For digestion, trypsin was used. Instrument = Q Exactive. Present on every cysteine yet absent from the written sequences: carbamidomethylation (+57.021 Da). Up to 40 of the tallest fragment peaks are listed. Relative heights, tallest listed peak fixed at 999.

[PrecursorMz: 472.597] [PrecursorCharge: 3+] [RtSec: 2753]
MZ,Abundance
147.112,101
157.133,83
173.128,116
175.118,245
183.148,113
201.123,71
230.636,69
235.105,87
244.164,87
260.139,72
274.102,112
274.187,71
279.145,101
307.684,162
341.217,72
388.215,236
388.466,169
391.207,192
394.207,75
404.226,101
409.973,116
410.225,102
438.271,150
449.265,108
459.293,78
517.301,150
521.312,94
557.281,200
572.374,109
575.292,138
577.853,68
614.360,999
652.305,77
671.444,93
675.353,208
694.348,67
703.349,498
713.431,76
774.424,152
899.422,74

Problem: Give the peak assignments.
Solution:
m/z 175.118: y1 +R
m/z 404.226: y3 +QT
m/z 517.301: y4 +I
m/z 614.360: y5 +P
m/z 307.684: y5²⁺
m/z 713.431: y6 +V
m/z 391.207: b3 +RFS
m/z 575.292: b5 +PS
m/z 703.349: b6 +Q
m/z 557.281: b5-H2O
m/z 279.145: b5-H2O²⁺
m/z 675.353: a6
m/z 235.105: internal FS
m/z 438.271: internal QVPI

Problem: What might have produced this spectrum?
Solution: RFSPSQVPIQTR
Estimated probability: 99%
Next best: none in contention